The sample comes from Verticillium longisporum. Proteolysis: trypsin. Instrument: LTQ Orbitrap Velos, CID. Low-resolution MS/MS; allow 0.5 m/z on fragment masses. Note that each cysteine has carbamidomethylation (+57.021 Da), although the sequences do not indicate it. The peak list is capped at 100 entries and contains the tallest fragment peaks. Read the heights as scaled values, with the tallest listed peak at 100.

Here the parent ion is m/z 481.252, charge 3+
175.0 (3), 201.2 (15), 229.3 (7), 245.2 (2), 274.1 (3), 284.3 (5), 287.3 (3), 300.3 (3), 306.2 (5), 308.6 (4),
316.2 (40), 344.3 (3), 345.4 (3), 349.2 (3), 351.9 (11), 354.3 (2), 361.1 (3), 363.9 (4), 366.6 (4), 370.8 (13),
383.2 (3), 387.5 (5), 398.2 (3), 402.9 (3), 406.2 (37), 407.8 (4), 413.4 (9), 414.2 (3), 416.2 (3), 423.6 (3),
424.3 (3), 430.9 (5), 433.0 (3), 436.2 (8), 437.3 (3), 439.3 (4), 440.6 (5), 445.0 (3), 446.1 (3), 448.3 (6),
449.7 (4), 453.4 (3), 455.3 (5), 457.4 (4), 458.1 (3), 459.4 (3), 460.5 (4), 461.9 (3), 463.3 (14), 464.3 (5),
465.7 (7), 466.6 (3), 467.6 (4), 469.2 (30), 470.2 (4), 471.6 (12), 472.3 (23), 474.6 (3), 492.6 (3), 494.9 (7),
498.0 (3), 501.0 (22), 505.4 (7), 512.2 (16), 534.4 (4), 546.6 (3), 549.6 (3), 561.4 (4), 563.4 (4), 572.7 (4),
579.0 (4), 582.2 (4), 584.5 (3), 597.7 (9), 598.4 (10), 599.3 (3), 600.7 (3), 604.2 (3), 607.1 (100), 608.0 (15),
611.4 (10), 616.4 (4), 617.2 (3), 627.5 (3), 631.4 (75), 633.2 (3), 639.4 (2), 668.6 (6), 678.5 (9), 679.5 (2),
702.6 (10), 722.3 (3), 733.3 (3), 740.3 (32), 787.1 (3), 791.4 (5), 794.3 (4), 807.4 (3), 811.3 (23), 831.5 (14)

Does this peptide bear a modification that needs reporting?
Modifications to report: none.

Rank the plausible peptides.
#1 PDNGGAVEAPFIVR - high

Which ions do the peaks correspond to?
y2 (274.1); y5(2+) (316.2); y6(2+) (351.9); b8(2+) (370.8); b9(2+) (406.2); b6 (512.2); y4 (534.4); y5 (631.4); y6 (702.6); b8 (740.3); b9 (811.3); y7 (831.5)

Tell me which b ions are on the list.
b6, b8 and b9.